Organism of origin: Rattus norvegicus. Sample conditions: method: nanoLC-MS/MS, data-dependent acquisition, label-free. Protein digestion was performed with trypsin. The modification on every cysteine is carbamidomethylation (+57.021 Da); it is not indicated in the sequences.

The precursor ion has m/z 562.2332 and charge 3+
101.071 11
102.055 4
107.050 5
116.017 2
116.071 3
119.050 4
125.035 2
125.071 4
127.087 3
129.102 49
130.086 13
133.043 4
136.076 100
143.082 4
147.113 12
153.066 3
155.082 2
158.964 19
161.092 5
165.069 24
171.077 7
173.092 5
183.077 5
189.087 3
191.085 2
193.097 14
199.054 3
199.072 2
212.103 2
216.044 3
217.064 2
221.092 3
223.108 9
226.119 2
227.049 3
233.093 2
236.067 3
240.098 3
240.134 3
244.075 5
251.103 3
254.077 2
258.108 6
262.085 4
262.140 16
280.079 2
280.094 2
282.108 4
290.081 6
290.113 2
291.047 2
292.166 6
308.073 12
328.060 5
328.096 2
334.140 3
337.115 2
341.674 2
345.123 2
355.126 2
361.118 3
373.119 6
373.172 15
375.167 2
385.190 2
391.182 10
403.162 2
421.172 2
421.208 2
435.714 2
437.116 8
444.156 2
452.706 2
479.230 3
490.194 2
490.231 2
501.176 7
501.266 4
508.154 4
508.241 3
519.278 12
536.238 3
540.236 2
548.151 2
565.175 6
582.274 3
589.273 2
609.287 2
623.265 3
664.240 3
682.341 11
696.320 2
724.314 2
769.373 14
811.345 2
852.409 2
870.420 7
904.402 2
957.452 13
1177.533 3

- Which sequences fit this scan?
  - M(ox)CEAGYSTSYKEDK, 0.99

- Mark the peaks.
  102.055 is imm(E); 129.102 is y1-H2O; 130.086 is y1-NH3; 133.043 is imm(C(cam)); 136.076 is imm(Y); 147.113 is y1; 161.092 is ST-CO internal; 171.077 is ST-H2O internal; 189.087 is ST internal; 193.097 is GY-CO internal; 221.092 is GY internal; 223.108 is YS-CO internal; 233.093 is YS-H2O internal; 240.098 is EAG-H2O internal; 244.075 is b2-CH4SO; 251.103 is YS internal; 258.108 is EAG internal; 262.085 is CE-CO internal; 262.140 is y2; 280.079 is a2; 290.081 is CE internal; 292.166 is YK internal; 308.073 is b2; 341.674 is y5²⁺; 361.118 is CEA internal; 373.119 is b3-CH4SO; 373.172 is y3-H2O; 385.190 is y6²⁺; 391.182 is y3; 421.172 is EAGY internal; 421.208 is YKE internal; 435.714 is y7²⁺; 437.116 is b3; 444.156 is b4-CH4SO; 479.230 is y8²⁺; 501.176 is b5-CH4SO; 501.266 is y4-H2O; 508.154 is b4; 508.241 is SYKE internal; 519.278 is y4; 536.238 is YKED internal; 565.175 is b5; 589.273 is y10²⁺; 664.240 is b6-CH4SO; 682.341 is y5; 769.373 is y6; 852.409 is y7-H2O; 870.420 is y7; 957.452 is y8; 1177.533 is y10

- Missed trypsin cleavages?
  1 found, after K11.

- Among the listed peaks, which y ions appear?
  y1, y2, y3, y4, y5, y6, y7, y8 and y10.